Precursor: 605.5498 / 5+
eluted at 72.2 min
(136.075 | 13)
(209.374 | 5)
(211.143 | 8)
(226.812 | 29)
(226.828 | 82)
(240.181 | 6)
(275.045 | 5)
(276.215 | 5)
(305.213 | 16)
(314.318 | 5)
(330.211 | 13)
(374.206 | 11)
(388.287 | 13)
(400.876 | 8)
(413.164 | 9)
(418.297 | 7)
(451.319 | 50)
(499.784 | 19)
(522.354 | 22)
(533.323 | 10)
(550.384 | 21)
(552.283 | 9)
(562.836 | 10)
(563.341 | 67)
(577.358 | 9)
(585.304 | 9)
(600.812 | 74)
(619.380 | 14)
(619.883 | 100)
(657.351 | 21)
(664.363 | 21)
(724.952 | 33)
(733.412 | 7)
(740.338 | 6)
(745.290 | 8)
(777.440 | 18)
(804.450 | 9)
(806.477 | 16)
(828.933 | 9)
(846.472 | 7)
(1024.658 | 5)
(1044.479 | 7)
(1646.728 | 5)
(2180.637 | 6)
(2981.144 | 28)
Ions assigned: {"619.883": "b6^2", "600.812": "y8^2", "563.341": "b5^2", "451.319": "y1", "724.952": "b8^2", "522.354": "y2", "657.351": "y9^2", "305.213": "cleaved tag", "806.477": "b9^2", "330.211": "y3^2", "136.075": "immonium Y", "374.206": "int. PLY", "552.283": "y7^2", "413.164": "int. PAED", "400.876": "y8^3", "211.143": "int. IP"}
First choice: [+304.2071]-TK[+304.2071]ETGIPLYVLPAEDEHAK[+304.2071]
Posterior probability: 99%
Calculated monoisotopic mass: 3022.7161 Da; Explained intensity: 55%; Backbone bonds with an ion: 10 of 18; Protein's organism: Bdellovibrio bacteriovorus

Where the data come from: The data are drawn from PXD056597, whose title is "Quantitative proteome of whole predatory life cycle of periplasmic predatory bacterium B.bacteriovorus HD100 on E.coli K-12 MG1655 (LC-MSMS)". Sample organism: Bdellovibrio bacteriovorus HD100. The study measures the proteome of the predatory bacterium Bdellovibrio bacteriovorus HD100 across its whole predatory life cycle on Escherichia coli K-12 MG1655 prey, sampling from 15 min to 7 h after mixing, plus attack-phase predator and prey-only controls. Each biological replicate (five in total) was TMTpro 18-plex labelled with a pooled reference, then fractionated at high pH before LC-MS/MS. Experimental condition: strain: HD100 and K-12 MG1655; material: cell pellet; genotype: wild type; medium: Ca/HEPES buffer. The proteins had been digested by trypsin. Instrument used: Orbitrap Fusion Lumos.